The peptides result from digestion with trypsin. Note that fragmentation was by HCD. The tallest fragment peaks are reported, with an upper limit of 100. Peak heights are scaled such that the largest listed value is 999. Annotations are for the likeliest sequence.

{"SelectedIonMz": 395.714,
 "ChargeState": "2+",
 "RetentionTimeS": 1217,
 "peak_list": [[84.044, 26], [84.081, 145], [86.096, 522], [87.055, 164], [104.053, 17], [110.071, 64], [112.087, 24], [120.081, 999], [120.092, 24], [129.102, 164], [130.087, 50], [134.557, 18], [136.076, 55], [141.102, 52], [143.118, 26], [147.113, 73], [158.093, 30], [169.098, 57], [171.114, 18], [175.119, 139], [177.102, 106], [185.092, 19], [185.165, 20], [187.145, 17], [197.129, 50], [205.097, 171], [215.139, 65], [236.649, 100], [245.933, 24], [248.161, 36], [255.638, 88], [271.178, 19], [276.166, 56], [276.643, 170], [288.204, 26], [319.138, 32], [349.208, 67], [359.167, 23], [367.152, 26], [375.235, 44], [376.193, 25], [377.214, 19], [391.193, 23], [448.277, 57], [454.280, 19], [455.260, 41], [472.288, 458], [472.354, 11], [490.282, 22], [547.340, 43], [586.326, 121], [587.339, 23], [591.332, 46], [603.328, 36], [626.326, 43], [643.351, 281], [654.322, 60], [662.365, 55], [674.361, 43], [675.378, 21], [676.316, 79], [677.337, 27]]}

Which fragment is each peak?
y1 +R 175.12
y2 +L 288.20
y3 +S 375.24
y4 +P 472.29
y4^2+ 236.65
y5 +N 586.33
y6 +G 643.35
b2 +FG 205.10
b3 +N 319.14
y1-NH3 158.09
y2-NH3 271.18
y4-H2O 454.28
y4-NH3 455.26
y6-NH3 626.33
a2 177.10
int. PS 185.09
imm. L/I 86.10
imm. N 87.06
imm. R-NH3 112.09
imm. F 120.08

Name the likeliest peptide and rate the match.
  FGNPSLR [99%]

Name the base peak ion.
m/z 120.081 = imm. F; the immonium ion of phenylalanine.

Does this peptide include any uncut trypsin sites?
Zero missed sites.

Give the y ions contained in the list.
y1, y2, y3, y4, y5 and y6.

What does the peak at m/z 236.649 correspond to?
m/z 236.649: y4^2+, the last 4 residues (PSLR), charge 2+.